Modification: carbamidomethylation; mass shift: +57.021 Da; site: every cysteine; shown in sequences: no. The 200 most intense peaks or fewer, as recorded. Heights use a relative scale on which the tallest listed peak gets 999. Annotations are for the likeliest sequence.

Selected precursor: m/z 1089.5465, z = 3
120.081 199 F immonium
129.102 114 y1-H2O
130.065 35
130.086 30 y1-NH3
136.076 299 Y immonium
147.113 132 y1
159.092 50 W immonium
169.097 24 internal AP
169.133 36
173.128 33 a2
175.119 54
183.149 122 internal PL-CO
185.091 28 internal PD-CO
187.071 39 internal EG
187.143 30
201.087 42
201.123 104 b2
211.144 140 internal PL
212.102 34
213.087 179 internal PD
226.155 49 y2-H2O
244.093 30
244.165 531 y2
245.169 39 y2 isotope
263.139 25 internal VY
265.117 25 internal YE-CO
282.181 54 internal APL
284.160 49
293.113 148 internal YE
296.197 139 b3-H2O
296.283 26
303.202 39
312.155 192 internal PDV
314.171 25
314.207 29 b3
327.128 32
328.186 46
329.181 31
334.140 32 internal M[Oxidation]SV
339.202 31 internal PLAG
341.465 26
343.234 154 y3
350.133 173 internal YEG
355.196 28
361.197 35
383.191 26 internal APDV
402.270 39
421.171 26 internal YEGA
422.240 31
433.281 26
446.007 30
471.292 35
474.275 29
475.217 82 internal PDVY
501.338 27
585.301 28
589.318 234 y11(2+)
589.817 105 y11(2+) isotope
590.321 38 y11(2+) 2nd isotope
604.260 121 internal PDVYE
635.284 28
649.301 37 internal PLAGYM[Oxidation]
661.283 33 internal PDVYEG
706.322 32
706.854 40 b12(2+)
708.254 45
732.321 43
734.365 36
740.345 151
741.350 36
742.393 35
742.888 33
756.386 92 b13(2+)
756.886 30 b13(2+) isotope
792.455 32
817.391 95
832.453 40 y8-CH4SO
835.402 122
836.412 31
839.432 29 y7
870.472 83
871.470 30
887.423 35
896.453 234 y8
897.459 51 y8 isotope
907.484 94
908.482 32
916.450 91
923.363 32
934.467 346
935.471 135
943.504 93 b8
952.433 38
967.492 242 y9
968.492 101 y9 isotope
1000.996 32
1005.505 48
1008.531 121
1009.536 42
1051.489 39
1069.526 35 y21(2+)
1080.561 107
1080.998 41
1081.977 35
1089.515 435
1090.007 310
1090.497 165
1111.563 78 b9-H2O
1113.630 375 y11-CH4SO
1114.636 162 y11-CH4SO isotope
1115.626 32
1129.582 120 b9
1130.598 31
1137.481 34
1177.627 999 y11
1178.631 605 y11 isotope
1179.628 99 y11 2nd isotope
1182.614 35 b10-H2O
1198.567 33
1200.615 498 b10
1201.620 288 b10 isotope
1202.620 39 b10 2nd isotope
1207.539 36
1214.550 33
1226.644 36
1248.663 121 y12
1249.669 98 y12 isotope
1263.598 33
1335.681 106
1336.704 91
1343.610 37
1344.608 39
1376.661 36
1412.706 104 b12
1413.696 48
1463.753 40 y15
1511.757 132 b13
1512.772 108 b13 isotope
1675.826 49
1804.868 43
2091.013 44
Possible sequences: {"LSLFPFHTWAPDVYEGASAPLAGYM[Oxidation]SVVPK": 0.99}
Modified residues: oxidation on M25; Formula: C155H224N34O42S; Calculated mass: 3265.6158 Da; Share of listed intensity explained: 65%; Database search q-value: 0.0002; Observed mass: 3265.618 Da; Order not shown by the fragments: L1-S2, F4-T8, P11-D12, Y14-E15, G16-S18, P20-L21, Y24-V27

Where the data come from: Conditions of this sample: organism: microbial mat metagenome (Epsilon- and Gammaproteobacteria); material: filamentous microbial biofilm; setting: shallow-water marine gas vent, about 3 m depth; extract: total protein, Laemmli buffer and urea, in-gel trypsin digest; method: label-free nanoLC-MS/MS, C18, Q Exactive HF, data-dependent acquisition. Cleaved with trypsin.